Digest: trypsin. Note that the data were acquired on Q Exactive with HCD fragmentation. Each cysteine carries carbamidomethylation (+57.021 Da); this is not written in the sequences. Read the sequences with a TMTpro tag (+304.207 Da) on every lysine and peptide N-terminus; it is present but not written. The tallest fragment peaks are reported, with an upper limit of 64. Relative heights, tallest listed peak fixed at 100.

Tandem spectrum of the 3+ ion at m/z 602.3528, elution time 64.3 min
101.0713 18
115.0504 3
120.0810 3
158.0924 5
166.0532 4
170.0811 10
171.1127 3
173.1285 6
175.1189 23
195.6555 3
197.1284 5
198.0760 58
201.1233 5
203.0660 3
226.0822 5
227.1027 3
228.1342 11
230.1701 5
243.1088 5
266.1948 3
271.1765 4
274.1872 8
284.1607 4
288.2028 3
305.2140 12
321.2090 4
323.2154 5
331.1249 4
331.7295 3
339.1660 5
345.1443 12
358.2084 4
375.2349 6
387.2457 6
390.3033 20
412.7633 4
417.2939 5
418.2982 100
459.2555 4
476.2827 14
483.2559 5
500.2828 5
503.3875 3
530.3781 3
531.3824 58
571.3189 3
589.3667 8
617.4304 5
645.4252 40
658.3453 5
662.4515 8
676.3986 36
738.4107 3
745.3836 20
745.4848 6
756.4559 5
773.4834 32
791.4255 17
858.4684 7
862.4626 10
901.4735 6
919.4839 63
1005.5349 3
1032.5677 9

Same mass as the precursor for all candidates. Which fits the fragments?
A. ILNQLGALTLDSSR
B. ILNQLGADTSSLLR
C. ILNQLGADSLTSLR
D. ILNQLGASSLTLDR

Answer: C
How many b and y ions does each candidate match? 9 for A, 11 for B, 14 for C and 9 for D.

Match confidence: near certain
Identified fragments:
mz,ion
418.30,b1
919.48,y9
531.38,b2
645.43,b3
676.40,y6
773.48,b4
175.12,y1
390.30,a1
101.07,imm(Q)
791.43,y7
476.28,y4
305.21,tag ion
228.13,LN internal
862.46,y8
1032.57,y10
589.37,y5
745.48,a4
901.47,y9-H2O
375.23,y3
173.13,SL-CO internal
756.46,b4-NH3
243.11,NQ internal
158.09,y1-NH3
201.12,SL internal
617.43,a3
271.18,y2-NH3
358.21,y3-NH3
331.12,GADS internal
459.26,y4-NH3
288.20,y2
171.11,LG internal
203.07,DS internal
503.39,a2